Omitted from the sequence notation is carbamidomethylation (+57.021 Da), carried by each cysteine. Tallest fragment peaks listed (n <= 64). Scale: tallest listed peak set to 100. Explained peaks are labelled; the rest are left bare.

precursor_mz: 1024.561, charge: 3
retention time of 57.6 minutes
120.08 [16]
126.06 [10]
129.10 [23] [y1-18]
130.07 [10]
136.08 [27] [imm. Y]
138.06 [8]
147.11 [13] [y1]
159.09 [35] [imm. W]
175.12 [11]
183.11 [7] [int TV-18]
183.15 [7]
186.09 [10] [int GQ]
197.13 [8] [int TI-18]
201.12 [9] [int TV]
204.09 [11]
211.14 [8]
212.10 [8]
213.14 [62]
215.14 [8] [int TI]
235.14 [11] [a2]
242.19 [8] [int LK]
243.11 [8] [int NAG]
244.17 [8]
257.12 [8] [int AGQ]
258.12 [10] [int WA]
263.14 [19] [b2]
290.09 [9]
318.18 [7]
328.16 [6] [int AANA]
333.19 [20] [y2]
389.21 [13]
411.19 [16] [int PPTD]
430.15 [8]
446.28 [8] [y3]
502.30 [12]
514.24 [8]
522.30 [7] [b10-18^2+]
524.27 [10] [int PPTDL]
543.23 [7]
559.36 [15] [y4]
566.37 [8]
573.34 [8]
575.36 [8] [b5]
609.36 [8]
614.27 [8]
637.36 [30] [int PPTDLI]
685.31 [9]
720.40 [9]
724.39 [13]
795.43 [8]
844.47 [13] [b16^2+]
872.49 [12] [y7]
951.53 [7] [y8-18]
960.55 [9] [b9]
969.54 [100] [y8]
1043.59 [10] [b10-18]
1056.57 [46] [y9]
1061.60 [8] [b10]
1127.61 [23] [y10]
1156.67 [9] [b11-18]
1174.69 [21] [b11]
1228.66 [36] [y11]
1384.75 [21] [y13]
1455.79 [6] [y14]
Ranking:
#1 YVLKAGQTVTIWAANAGVTASPPTDLIWK - 0.99
Modified residues: none | Formula: C143H223N35O40 | Theoretical neutral mass: 3070.6492 Da | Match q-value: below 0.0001 | Organism: Homo sapiens | Observed mass: 3070.661 Da

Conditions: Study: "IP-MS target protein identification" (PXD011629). Experimental condition: material: SDS-PAGE gel band of immunoprecipitate; treatment: immunoprecipitation with monoclonal antibody; extract: antibody pull-down, in-gel digest. The protease here was trypsin. Fragmentation type: HCD.